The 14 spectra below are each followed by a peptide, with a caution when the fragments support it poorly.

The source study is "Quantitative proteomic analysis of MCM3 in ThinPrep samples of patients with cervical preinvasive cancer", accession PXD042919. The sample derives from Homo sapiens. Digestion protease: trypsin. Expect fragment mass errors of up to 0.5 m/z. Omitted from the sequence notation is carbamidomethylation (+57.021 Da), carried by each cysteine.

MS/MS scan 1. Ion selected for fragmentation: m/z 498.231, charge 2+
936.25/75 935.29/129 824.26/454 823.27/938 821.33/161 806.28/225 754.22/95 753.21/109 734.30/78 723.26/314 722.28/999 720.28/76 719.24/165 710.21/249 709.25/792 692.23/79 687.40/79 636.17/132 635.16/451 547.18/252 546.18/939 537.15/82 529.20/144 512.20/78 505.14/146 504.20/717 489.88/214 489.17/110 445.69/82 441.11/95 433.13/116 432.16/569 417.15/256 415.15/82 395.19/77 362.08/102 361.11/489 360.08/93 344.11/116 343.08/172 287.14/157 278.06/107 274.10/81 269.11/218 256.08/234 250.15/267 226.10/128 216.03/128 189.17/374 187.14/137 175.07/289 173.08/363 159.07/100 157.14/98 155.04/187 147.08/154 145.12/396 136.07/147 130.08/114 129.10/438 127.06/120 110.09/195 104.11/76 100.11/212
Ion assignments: none made
Candidate peptides: no reliable match
Neutral mass: 994.447 Da

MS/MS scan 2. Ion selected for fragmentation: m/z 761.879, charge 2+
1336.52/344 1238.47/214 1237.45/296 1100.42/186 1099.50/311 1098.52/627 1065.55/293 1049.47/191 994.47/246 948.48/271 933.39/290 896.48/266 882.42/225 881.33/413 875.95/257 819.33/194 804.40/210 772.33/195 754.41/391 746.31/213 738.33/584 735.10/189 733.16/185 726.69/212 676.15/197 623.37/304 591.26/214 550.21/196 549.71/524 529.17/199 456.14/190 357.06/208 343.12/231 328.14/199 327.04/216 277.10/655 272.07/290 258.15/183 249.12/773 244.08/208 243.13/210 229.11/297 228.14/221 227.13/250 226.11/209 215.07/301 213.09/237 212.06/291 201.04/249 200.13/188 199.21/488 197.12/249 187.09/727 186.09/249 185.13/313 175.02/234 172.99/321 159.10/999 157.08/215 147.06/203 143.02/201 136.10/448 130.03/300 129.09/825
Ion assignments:
y1 +K: 147.06
y5: 591.26
y6 +F: 738.33
y7 +E[Methyl]: 881.33
y8 +L: 994.47
y9 +A: 1065.55
y11 +GD: 1237.45
y12 +V: 1336.52
b2 +SV: 187.09
b4 +VG: 343.12
b6 +DA: 529.17
y1-18: 129.09
a3: 258.15
y7 isotope: 882.42
y11 isotope: 1238.47
Candidate peptides:
* SVVGDALE[Methyl]FGNSWK | 0.90
Modifications: methylation on E8
Calculated monoisotopic mass: 1521.7464 Da
Neutral mass: 1521.743 Da

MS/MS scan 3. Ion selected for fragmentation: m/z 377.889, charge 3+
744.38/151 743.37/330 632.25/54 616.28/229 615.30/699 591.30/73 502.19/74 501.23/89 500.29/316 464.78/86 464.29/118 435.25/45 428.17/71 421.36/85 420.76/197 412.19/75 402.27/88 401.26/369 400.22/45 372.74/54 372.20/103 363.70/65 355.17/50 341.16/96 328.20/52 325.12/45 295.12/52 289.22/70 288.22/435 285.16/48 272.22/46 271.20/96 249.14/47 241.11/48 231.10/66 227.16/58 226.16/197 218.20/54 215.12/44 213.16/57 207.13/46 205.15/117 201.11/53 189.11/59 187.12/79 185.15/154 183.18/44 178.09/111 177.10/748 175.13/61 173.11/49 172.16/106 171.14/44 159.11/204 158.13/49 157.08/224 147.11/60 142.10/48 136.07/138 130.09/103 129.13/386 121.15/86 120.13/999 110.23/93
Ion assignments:
y1 +R[Methyl]: 189.11
y2 +V: 288.22
y3 +L: 401.26
y3^2: 201.11
y4 +V: 500.29
y5 +D: 615.30
y6 +K: 743.37
y7^2 +P: 420.76
y8^2 +S: 464.29
b2 +GF: 205.15
b6: 632.25
y1-17: 172.16
y2-17: 271.20
b2-18: 187.12
a2: 177.10
F immonium: 120.13
y3 isotope: 402.27
y4 isotope: 501.23
y5 isotope: 616.28
y6 isotope: 744.38
Candidate peptides:
* GFSPKDVLVR[Methyl] | 0.85
Modifications: methylation on R10
Calculated monoisotopic mass: 1130.6448 Da
Neutral mass: 1130.645 Da

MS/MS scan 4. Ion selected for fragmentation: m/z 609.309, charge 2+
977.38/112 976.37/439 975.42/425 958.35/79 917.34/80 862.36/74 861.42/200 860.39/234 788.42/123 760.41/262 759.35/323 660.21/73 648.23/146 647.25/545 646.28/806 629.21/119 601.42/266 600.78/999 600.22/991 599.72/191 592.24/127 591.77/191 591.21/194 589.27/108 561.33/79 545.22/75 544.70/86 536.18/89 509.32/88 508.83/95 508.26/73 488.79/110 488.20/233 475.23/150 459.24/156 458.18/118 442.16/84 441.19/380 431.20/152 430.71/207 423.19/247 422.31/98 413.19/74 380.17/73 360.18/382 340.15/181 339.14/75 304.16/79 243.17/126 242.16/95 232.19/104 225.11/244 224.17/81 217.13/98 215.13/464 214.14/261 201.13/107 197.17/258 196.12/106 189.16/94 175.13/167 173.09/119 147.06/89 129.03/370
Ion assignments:
y1 +R: 175.13
y2 +G: 232.19
y3 +K: 360.18
y4 +D: 475.23
y5 +N: 589.27
y6 +G: 646.28
y7 +L: 759.35
y7^2: 380.17
y8 +T: 860.39
y8^2: 430.71
y9 +D: 975.42
y9^2: 488.20
y10^2 +L: 544.70
b2 +Q[Deamidated]L: 243.17
b4 +DT: 459.24
y2-18: 214.14
y4-17: 458.18
b2-18: 225.11
b3-18: 340.15
b4-18: 441.19
a2: 215.13
a4: 431.20
b6 or y6-17: 629.21
parent-18^2: 600.22
Candidate peptides:
* Q[Deamidated]LDTLGNDKGR | 0.65
* QLDTLGN[Deamidated]DKGR | 0.10
These differ only in where the modification sits.
Neutral mass: 1216.603 Da

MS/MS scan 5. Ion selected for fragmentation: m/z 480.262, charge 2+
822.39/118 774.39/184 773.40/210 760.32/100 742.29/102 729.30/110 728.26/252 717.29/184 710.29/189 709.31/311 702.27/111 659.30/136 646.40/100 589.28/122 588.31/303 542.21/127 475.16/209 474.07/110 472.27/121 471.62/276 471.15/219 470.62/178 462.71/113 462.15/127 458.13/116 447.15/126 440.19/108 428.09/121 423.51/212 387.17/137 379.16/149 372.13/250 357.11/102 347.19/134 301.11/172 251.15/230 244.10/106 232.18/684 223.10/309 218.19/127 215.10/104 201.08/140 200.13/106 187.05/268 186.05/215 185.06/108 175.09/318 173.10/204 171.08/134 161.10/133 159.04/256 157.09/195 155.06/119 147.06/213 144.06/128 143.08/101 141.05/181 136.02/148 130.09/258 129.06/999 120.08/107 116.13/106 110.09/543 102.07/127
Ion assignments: none made
Candidate peptides: unidentified
Neutral mass: 958.509 Da

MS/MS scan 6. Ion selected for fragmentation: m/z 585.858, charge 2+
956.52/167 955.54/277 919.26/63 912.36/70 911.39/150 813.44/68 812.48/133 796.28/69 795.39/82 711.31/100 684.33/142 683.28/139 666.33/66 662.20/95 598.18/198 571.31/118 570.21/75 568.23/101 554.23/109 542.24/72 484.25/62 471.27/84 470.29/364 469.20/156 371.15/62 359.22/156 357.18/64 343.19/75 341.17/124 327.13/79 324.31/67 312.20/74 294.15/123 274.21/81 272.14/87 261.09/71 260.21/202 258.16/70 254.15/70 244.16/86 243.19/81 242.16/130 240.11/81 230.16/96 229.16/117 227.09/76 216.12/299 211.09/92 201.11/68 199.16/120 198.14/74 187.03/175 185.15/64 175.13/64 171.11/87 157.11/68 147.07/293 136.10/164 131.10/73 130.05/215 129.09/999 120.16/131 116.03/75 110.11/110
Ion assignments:
y1 +K: 147.07
y2 +I: 260.21
y4 +PL: 470.29
y5 +T: 571.31
y7 +QL: 812.48
y8 +E[Methyl]: 955.54
y9^2 +K: 542.24
b2 +SK: 216.12
b3 +E[Methyl]: 359.22
b8: 911.39
y1-18: 129.09
y2-18: 242.16
y6-18: 666.33
b2-18: 198.14
b2-17: 199.16
b3-18: 341.17
b4-18: 469.20
b6-18: 683.28
y6 or b6-17: 684.33
y4 isotope: 471.27
y7 isotope: 813.44
b8 isotope: 912.36
y8 isotope: 956.52
Candidate peptides:
* SKE[Methyl]QLTPLIK | 0.90
Modifications: methylation on E3
Calculated monoisotopic mass: 1169.7020 Da
Neutral mass: 1169.701 Da

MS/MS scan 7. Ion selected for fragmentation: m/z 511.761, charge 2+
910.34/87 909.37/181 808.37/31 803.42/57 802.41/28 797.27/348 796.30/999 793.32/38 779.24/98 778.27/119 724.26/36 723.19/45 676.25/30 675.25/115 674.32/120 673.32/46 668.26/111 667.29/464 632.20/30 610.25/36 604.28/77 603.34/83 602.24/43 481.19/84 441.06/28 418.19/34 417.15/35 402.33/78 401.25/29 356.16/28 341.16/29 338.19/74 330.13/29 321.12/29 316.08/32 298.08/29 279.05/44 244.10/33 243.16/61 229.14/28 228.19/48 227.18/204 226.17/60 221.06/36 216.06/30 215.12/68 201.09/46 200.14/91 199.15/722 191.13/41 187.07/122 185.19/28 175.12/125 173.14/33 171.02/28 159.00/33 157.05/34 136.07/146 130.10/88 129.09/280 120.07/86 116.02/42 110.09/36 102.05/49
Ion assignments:
y1 +R: 175.12
y3 +E[Methyl]Y: 481.19
y4 +E: 610.25
y5 +G: 667.29
y6 +E: 796.30
y7 +L: 909.37
b2 +LL: 227.18
b3 +E: 356.16
y1-18: 157.05
y2-17: 321.12
y6-18: 778.27
a2: 199.15
Y immonium: 136.07
y5 isotope: 668.26
y6 isotope: 797.27
y7 isotope: 910.34
Candidate peptides:
* LLEGEE[Methyl]YR | 0.85
* LLEGE[Methyl]EYR | 0.05
These differ only in where the modification sits.
Modifications: methylation on E6
Calculated monoisotopic mass: 1021.5080 Da
Neutral mass: 1021.507 Da

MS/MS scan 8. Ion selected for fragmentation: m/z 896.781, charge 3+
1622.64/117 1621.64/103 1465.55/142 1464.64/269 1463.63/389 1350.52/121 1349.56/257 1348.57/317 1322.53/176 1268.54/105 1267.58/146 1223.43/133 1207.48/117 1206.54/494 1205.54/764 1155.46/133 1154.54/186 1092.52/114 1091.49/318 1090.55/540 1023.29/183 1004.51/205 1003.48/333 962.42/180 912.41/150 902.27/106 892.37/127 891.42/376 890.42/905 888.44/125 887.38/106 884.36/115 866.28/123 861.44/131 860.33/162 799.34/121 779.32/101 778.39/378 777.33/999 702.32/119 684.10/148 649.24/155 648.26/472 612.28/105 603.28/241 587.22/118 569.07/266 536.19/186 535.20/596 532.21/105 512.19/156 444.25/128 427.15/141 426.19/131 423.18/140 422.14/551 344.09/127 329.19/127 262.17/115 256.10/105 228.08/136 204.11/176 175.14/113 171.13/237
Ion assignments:
y3 +HE[Methyl]K: 427.15
y6 +CVL: 799.34
y7 +L: 912.41
y9 +NQ: 1154.54
y10 +L: 1267.58
y11^2 +V: 684.10
y13^2 +SV: 777.33
b7: 860.33
b8 +Y: 1023.29
b8^2: 512.19
b10 +LS: 1223.43
b10^2: 612.28
b11 +V: 1322.53
b10-18: 1205.54
b12-18^2: 702.32
y9 isotope: 1155.46
b10-18 isotope: 1206.54
y10 isotope: 1268.54
Candidate peptides:
* RMPCAEDYLSVVLNQLCVLHE[Methyl]K | 0.40
Neutral mass: 2687.321 Da

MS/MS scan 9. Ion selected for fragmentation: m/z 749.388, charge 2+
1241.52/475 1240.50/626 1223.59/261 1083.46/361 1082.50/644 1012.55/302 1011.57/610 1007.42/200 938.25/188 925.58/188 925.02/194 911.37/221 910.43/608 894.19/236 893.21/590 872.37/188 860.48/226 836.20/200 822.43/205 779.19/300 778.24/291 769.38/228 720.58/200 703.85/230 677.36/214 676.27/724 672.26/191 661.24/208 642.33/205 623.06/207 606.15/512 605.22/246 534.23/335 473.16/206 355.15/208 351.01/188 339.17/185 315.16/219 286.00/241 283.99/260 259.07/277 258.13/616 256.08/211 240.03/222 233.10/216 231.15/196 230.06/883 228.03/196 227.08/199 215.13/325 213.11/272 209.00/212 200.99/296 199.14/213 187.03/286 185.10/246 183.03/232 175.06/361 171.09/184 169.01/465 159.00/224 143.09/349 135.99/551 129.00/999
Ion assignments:
y1 +R: 175.06
y4 +VLF: 534.23
y5 +A: 605.22
y6 +A: 676.27
y8 +YA: 910.43
y9 +T: 1011.57
y10 +A: 1082.50
y12 +GT: 1240.50
b2 +NE[Methyl]: 258.13
b3 +G: 315.16
b8: 822.43
b9 +A: 893.21
y12-17: 1223.59
b2-18: 240.03
a2: 230.06
Y immonium: 135.99
y6 isotope: 677.36
b9 isotope: 894.19
y8 isotope: 911.37
y9 isotope: 1012.55
y10 isotope: 1083.46
y12 isotope: 1241.52
Candidate peptides:
* NE[Methyl]GTATYAAAVLFR | 0.85
Modifications: methylation on E2
Calculated monoisotopic mass: 1496.7623 Da
Neutral mass: 1496.761 Da

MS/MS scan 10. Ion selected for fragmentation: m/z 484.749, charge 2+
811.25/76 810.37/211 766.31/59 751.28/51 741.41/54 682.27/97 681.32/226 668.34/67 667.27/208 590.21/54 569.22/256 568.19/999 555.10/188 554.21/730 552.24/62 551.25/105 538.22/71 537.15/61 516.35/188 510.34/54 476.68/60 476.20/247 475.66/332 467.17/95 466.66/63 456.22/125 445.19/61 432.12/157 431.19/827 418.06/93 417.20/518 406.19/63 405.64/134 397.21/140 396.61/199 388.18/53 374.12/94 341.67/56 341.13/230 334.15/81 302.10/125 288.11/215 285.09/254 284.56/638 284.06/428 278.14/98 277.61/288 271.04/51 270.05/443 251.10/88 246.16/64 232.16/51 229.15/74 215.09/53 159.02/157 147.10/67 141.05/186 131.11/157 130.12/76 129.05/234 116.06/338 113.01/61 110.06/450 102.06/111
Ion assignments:
y2 +GR: 232.16
y4 +GQ: 417.20
y5 +H: 554.21
y5^2: 277.61
y6 +I: 667.27
y6^2: 334.15
y7 +E[Methyl]: 810.37
y7^2: 405.64
y8^2 +T: 456.22
b2 +GT: 159.02
b3 +E[Methyl]: 302.10
y2-17: 215.09
y5-17: 537.15
b2-18: 141.05
b3-18: 284.06
b4-18: 397.21
a2: 131.11
a8: 766.31
parent-18^2: 475.66
H immonium: 110.06
y4 isotope: 418.06
y5 isotope: 555.10
y6 isotope: 668.34
y7 isotope: 811.25
Candidate peptides:
* GTE[Methyl]IHGQGR | 0.85
Modifications: methylation on E3
Calculated monoisotopic mass: 967.4835 Da
Neutral mass: 967.483 Da

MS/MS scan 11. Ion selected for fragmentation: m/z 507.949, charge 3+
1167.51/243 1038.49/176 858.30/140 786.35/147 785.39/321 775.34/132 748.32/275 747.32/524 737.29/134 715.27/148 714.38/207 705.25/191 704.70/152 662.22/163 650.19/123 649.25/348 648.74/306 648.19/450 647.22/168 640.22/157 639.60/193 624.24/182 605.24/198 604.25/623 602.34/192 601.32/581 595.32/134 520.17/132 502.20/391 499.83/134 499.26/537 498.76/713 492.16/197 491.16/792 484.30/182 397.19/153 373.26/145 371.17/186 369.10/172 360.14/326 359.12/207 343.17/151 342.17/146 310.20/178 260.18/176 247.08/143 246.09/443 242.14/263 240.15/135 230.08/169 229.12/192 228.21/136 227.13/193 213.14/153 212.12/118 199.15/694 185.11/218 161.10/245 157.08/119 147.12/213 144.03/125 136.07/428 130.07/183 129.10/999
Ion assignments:
y1 +K: 147.12
y2 +V: 246.09
y3 +N: 360.14
y4 +M: 491.16
y5 +L: 604.25
y6 +E[Methyl]: 747.32
y8 +YQ: 1038.49
y8^2: 520.17
y9 +E: 1167.51
y10^2 +K: 648.19
y11^2 +L: 705.25
b2 +LL: 227.13
b4 +KE: 484.30
b5 +Y: 647.22
b6 +Q: 775.34
y1-18: 129.10
y2-17: 229.12
y3-18: 342.17
a2: 199.15
parent-18^3: 502.20
Y immonium: 136.07
y4 isotope: 492.16
y5 isotope: 605.24
y6 isotope: 748.32
Candidate peptides:
* LLKEYQE[Methyl]LMNVK | 0.90
Modifications: methylation on E7
Calculated monoisotopic mass: 1520.8273 Da
Neutral mass: 1520.825 Da

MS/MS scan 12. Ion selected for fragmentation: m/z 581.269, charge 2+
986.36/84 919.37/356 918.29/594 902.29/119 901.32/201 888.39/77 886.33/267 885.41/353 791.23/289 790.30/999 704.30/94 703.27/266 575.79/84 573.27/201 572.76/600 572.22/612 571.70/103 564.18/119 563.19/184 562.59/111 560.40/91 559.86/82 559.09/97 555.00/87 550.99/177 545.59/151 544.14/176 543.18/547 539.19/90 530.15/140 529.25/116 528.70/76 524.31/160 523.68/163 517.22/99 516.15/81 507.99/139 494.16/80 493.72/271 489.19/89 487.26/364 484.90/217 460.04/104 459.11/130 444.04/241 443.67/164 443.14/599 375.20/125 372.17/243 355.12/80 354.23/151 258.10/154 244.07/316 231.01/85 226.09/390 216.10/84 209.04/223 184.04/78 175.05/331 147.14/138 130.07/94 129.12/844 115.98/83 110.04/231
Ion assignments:
y1 +R: 175.05
y3 +GE[Methyl]: 375.20
y5 +PA: 543.18
y6 +C: 703.27
y7 +S: 790.30
y8 +Q: 918.29
y9^2 +K: 523.68
b2 +DK: 244.07
b3 +Q: 372.17
b4 +S: 459.11
y8-17: 901.32
b2-18: 226.09
a2: 216.10
parent-18^2: 572.22
y5 isotope: 544.14
y6 isotope: 704.30
y7 isotope: 791.23
y8-17 isotope: 902.29
y8 isotope: 919.37
Candidate peptides:
* DKQSCPAGE[Methyl]R | 0.85
Modifications: methylation on E9
Calculated monoisotopic mass: 1160.5244 Da
Neutral mass: 1160.523 Da

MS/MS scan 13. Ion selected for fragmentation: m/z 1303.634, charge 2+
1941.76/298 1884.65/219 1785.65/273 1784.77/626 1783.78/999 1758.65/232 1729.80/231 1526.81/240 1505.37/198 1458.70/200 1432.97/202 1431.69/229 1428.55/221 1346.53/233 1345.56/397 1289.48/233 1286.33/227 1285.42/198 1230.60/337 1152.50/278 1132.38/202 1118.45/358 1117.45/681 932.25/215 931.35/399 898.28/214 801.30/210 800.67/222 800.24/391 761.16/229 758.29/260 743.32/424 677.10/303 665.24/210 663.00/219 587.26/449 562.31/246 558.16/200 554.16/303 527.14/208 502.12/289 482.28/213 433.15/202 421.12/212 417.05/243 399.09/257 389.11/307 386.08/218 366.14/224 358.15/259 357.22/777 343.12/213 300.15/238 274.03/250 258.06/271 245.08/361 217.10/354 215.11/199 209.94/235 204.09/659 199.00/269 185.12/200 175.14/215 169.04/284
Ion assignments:
y3 +PLK: 357.22
y5 +SE[Methyl]: 587.26
y7 +GV: 743.32
y8 +G: 800.24
y9 +M: 931.35
y10 +W: 1117.45
y11 +I: 1230.60
y12 +D: 1345.56
y13 +I: 1458.70
y16 +PNN: 1783.78
y18 +GT: 1941.76
b2 +LM: 245.08
b4 +EQ: 502.12
b5 +Y: 665.24
y4-18: 482.28
a2: 217.10
y3 isotope: 358.15
y9 isotope: 932.25
y10 isotope: 1118.45
y12 isotope: 1346.53
y16 isotope: 1784.77
Candidate peptides:
* LMEQYGTPNNIDIWMGGVSE[Methyl]PLK | 0.90
Modifications: methylation on E20
Calculated monoisotopic mass: 2605.2556 Da
Neutral mass: 2605.253 Da

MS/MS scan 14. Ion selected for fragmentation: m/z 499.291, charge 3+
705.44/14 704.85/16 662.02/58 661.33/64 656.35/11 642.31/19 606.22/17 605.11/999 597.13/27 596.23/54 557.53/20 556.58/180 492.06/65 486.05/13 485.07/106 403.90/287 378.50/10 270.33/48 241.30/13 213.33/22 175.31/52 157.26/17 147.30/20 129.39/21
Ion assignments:
y9^2: 492.06
y10^2 +E: 556.58
y11^2 +P: 605.11
y11^3: 403.90
y12^2 +L: 661.33
b2 +SS: 175.31
b3-18: 270.33
Candidate peptides:
* SSLPEGIRPGTVLR[Methyl] | 0.45
* SSLPE[Methyl]GIRPGTVLR | 0.25
* SSLPEGIR[Methyl]PGTVLR | 0.15
These differ only in where the modification sits.
Neutral mass: 1494.851 Da